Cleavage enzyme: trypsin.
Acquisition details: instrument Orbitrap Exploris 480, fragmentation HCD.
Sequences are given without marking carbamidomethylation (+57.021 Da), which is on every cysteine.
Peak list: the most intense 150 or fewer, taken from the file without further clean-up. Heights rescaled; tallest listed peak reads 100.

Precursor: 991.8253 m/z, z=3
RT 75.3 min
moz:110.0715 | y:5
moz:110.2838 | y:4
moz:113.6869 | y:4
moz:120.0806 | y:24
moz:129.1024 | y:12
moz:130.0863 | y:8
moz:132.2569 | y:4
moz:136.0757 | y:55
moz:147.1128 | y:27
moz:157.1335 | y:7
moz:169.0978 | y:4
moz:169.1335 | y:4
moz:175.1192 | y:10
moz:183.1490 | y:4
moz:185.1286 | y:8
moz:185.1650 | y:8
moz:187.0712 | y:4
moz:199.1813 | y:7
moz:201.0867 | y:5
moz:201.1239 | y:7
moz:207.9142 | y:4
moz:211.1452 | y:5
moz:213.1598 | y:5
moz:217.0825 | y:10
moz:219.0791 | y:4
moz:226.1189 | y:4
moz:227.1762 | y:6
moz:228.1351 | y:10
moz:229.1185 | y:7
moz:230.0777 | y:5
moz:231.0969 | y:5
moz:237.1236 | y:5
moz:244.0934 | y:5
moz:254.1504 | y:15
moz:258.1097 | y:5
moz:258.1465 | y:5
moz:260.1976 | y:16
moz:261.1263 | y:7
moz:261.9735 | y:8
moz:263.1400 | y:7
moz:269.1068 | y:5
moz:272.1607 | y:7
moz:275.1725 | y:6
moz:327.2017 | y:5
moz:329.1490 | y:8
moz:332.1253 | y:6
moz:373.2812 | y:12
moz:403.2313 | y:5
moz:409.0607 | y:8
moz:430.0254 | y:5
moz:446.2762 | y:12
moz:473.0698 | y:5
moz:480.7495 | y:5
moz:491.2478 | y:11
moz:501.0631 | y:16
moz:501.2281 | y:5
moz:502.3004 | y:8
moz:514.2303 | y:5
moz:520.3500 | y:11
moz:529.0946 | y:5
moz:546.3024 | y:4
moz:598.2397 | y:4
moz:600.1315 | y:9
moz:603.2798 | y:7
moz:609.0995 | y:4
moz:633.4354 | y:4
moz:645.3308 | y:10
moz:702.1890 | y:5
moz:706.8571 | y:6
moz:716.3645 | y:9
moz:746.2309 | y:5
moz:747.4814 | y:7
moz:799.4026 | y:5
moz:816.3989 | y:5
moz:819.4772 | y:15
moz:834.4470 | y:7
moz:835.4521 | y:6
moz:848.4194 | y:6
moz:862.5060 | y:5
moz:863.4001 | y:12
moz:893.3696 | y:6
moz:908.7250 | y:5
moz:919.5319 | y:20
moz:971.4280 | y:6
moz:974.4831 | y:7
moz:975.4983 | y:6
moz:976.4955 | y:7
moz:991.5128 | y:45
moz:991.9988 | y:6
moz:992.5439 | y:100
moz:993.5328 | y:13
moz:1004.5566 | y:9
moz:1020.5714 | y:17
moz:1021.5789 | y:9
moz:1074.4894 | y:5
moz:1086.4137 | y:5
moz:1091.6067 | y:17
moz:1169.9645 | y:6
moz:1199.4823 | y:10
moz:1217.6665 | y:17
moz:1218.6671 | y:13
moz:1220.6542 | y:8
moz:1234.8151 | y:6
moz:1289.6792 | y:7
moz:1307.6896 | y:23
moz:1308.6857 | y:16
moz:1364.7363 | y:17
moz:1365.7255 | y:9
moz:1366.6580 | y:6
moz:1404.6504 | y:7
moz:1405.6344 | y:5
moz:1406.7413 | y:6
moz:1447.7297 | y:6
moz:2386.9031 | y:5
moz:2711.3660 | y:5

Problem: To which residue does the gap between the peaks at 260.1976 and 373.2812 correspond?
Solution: Gap of 113.0836 observed, consistent with residue mass 113.0841 for leucine or isoleucine (L/I).

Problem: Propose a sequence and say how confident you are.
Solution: ASLMEALM(+15.99)LNQEGYVSEATGDNIFIIK (99%)

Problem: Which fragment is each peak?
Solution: 120.0806 = imm. F, 129.1024 = y1-H2O, 130.0863 = y1-NH3, 136.0757 = imm. Y, 147.1128 = y1, 157.1335 = internal AL-CO, 185.1286 = internal AL, 187.0712 = internal EG, 199.1813 = internal II-CO, 201.0867 = internal EA, 201.1239 = internal SL, 217.0825 = internal SE, 227.1762 = internal II, 228.1351 = internal LN, 230.0777 = internal DN, 254.1504 = b3-H2O, 258.1097 = internal QE, 260.1976 = y2, 261.1263 = internal LM(+15.99), 263.1400 = internal YV, 272.1607 = b3, 332.1253 = internal MEA, 373.2812 = y3, 514.2303 = b5-H2O, 520.3500 = y4, 546.3024 = y10++, 603.2798 = b6, 633.4354 = y5, 716.3645 = b7, 747.4814 = y6, 799.4026 = b8-CH4SO, 862.5060 = y7, 863.4001 = b8, 919.5319 = y8, 976.4955 = b9, 1020.5714 = y9, 1021.5789 = y9 M+1, 1091.6067 = y10, 1220.6542 = y11, 1289.6792 = y12-H2O, 1307.6896 = y12, 1308.6857 = y12 M+1, 1404.6504 = b13, 1406.7413 = y13

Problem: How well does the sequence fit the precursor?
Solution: The expected m/z is 991.8243, making the error +1.0 ppm.

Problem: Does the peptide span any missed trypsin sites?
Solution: Missed sites: 0.